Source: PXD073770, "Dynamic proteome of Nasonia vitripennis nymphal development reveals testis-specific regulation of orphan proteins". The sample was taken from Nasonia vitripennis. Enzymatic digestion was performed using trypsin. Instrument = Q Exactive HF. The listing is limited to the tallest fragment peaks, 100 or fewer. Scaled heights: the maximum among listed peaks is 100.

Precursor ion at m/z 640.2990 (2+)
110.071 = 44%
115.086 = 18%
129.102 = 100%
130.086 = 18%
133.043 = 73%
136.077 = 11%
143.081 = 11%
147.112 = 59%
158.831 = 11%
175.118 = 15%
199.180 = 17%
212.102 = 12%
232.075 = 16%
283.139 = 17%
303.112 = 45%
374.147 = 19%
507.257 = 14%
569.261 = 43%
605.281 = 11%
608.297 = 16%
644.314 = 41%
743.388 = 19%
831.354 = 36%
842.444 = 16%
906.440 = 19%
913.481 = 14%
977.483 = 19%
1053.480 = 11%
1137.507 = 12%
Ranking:
- AAC(+57.02)AYVHNM(+15.99)VK [99%]
PTMs: carbamidomethylation on C3 and oxidation on M9 | Calculated monoisotopic mass: 1278.5849 Da | Matched intensity: 83% | Bonds covered: 7 of 10 | Protein: Ataxin-10 (A0A7M7QHZ1) | Taxon: Nasonia vitripennis | Order not fixed by the main ion series: N8-V10
Fragment annotation:
- y1, 147.11
- y4, 507.26
- y5, 644.31
- y6, 743.39
- y7, 906.44
- y8, 977.48
- y9, 1137.51
- y9^2, 569.26
- b2, 143.08
- b3, 303.11
- b4, 374.15
- y1-18, 129.10
- y1-17, 130.09
- y7-64, 842.44
- y8-64, 913.48
- a2, 115.09
- prec-64^2, 608.30
- AC(+57.02) internal, 232.08
- imm H, 110.07
- imm C(cam), 133.04
- imm Y, 136.08